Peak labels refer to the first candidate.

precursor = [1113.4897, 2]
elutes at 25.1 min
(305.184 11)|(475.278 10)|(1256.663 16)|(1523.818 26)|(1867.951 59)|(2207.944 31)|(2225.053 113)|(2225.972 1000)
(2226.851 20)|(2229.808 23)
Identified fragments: y3 (305.184); y5 (475.278); parent (2225.972)
Best match: FSGGHADYTHTEFEGDAVGTK (60%) or something else (40%)
Neutral mass: 2224.965 Da

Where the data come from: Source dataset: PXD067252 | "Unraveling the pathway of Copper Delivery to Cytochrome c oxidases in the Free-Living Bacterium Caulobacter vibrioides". Species of origin: Caulobacter vibrioides NA1000. The sample: strain: NA1000; material: whole cells. Digested with trypsin. The data come from timsTOF Pro.